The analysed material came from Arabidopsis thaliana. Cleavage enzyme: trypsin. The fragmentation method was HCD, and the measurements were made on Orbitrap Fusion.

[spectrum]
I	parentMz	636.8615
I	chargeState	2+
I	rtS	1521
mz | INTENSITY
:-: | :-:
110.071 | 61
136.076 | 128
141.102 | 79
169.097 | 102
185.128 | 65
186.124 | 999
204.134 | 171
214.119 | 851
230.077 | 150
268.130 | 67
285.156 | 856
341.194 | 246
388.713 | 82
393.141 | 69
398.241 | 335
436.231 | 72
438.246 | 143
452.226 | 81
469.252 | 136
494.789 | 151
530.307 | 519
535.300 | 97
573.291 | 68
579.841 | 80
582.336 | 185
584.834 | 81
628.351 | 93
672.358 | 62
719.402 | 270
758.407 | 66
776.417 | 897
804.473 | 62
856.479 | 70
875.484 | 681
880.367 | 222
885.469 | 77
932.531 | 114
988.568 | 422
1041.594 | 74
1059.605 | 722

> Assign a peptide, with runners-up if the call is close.
NVALVGHLQHGK, probability 0.99

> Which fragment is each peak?
186.124 -> a2 | 776.417 -> y7 | 285.156 -> b3 | 214.119 -> b2 | 1059.605 -> y10 | 875.484 -> y8 | 530.307 -> y10^2 | 988.568 -> y9 | 398.241 -> b4 | 719.402 -> y6 | 341.194 -> y3 | 582.336 -> y5 | 204.134 -> y2 | 494.789 -> y9^2 | 438.246 -> y8^2 | 469.252 -> y4 | 932.531 -> b9 | 535.300 -> b10^2 | 628.351 -> precursor-NH3^2 | 388.713 -> y7^2 | 452.226 -> y4-NH3 | 579.841 -> y11^2 | 436.231 -> internal GHLQ | 268.130 -> b3-NH3 | 185.128 -> internal AL | 804.473 -> b8 | 110.071 -> imm H

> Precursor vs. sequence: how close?
The calculated m/z is 636.8622, so the error is -1.1 ppm.